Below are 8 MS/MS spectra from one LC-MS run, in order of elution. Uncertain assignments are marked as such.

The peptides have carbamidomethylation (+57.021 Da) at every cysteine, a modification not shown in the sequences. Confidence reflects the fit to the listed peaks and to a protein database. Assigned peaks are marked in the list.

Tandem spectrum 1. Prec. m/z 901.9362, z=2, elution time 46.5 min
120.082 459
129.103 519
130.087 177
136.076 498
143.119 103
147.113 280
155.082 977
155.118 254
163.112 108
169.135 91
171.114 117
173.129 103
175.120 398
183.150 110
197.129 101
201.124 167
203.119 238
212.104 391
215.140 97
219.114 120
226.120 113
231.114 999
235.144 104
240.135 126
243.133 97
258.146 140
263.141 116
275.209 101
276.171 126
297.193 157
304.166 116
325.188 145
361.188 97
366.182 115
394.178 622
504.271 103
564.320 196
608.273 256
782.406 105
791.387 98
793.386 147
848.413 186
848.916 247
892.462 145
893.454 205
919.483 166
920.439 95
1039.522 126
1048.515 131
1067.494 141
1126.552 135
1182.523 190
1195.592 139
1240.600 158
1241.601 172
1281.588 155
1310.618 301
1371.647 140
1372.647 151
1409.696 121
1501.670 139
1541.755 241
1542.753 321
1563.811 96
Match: no confident match

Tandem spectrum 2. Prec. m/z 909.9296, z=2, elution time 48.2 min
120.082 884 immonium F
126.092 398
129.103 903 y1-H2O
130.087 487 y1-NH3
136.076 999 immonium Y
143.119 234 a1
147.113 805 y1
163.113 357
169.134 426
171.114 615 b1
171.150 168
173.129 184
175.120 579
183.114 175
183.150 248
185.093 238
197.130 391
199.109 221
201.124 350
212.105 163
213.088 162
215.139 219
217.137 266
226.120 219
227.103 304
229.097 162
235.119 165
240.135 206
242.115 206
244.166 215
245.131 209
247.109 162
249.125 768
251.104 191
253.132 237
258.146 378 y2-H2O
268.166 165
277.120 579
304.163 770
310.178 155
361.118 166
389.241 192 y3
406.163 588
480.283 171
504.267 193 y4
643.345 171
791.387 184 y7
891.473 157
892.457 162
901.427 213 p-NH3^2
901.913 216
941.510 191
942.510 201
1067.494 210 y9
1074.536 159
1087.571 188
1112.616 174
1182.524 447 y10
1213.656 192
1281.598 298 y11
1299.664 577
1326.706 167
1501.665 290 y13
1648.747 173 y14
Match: (+42.01)-KFGYVDFESAEDLEK 0.70; alternatively K(+42.01)FGYVDFESAEDLEK 0.20
The site of the modification is ambiguous.

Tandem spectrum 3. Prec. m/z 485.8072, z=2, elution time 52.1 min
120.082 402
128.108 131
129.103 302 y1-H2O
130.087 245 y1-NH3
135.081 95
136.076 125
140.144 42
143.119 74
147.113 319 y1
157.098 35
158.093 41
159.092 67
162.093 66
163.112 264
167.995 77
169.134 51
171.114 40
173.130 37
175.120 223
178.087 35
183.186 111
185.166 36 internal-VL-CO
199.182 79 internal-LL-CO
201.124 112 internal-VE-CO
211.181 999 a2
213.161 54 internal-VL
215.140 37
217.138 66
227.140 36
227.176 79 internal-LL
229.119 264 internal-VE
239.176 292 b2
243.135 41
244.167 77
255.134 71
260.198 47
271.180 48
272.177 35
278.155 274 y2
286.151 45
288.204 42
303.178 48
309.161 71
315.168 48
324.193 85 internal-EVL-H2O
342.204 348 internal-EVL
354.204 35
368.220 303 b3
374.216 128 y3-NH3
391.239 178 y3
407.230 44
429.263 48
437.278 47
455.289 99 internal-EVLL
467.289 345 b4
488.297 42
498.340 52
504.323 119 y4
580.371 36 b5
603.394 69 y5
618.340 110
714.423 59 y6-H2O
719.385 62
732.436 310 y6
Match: (+26.02)-IVEVLLMK 0.85; alternatively another sequence or form 0.15

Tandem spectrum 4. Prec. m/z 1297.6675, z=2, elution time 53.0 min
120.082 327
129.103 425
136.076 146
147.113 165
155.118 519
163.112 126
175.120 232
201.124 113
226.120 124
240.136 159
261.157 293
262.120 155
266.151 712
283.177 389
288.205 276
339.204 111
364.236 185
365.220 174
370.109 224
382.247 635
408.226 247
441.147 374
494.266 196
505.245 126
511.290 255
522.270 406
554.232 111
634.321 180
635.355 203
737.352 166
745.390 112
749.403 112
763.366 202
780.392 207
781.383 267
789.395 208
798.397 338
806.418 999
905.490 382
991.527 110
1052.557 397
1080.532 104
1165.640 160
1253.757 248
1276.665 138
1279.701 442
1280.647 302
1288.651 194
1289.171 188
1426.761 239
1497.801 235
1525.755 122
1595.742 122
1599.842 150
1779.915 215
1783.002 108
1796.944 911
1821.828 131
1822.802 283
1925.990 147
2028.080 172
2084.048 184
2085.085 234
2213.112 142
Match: unassigned

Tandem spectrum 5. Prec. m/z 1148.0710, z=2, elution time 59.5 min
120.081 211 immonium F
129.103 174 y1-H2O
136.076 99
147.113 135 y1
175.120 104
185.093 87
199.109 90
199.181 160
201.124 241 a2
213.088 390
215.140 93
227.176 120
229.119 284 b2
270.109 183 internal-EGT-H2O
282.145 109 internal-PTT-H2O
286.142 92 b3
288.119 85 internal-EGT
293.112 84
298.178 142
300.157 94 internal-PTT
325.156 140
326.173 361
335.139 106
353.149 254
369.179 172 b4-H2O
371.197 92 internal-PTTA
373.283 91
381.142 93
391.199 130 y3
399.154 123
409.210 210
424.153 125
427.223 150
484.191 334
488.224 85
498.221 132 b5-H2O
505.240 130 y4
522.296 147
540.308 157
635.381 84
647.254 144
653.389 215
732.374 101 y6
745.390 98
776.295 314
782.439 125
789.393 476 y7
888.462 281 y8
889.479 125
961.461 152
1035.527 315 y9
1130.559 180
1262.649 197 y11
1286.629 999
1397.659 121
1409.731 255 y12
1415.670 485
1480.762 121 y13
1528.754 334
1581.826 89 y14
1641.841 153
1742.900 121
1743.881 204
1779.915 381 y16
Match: VEGTEPTTAFNLFVGNLNFN(-17.03)K 0.70; alternatively VEGTEPTTAFNLFVGNLN(-17.03)FNK 0.05; alternatively another sequence or form 0.25
The site of the modification is ambiguous.

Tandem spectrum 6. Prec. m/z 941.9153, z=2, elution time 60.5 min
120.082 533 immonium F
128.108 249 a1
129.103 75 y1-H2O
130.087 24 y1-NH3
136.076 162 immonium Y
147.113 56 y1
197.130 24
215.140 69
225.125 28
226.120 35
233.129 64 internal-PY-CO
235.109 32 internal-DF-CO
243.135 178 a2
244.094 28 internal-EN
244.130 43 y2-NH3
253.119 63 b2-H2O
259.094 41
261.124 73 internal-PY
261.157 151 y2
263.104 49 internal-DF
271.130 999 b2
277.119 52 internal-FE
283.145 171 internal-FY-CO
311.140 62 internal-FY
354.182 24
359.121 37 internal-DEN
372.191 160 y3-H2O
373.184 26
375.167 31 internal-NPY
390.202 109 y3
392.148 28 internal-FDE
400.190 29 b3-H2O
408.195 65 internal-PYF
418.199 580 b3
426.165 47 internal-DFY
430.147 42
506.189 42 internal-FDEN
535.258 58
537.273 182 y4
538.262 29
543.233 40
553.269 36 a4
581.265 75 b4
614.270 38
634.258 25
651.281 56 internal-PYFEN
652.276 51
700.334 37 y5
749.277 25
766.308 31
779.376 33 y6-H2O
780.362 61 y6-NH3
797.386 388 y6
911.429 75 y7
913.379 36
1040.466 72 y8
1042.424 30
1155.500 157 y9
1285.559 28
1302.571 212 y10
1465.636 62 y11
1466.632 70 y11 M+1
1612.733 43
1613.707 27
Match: (+42.01)-IDFYFDENPYFENK 0.85; alternatively another sequence or form 0.15

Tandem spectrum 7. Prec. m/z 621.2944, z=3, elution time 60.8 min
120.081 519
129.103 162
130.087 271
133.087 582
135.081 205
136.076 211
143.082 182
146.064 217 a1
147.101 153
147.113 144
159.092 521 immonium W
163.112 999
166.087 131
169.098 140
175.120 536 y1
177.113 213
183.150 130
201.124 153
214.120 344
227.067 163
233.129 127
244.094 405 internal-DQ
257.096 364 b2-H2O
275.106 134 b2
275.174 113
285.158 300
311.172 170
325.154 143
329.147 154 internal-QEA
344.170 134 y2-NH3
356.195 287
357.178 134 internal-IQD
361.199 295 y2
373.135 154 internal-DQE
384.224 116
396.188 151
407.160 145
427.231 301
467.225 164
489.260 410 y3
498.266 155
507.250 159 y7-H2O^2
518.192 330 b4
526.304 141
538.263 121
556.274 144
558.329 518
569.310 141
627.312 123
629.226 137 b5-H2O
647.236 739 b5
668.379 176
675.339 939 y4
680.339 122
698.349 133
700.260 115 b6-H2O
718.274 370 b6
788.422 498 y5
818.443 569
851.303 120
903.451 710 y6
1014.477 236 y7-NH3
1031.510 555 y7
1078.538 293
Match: (+26.02)-M(+15.99)TDQEAIQDLWQWR 0.75; alternatively another sequence or form 0.25

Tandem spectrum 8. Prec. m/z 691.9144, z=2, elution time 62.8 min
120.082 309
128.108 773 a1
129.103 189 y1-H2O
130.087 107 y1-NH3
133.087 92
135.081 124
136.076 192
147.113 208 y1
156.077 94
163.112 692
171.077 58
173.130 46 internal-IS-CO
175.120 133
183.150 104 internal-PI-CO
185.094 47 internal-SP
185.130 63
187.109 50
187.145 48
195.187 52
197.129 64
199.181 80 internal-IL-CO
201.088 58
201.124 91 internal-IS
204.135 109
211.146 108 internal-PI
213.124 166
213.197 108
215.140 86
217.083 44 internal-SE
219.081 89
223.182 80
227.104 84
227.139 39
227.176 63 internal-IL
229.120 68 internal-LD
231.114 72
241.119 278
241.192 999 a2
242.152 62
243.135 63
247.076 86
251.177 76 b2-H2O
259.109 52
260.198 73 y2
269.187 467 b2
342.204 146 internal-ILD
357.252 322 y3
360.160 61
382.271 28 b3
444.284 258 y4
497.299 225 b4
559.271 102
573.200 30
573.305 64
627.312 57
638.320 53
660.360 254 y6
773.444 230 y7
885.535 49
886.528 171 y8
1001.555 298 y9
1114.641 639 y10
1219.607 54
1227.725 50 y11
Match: (+42.01)-IILDLISESPIK 0.75; alternatively another sequence or form 0.25

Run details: The specimen is from Homo sapiens. Conditions of this sample: strain: HEK293T; material: nuclear extract; genotype: overexpression of HA-tagged ALKBH5; treatment: anti-HA affinity purification (bait HA-ALKBH5); medium: DMEM with 10% fetal bovine serum; extract: anti-HA immunoprecipitate, in-gel. The enzyme used for digestion was trypsin. Measured on Q Exactive (HCD).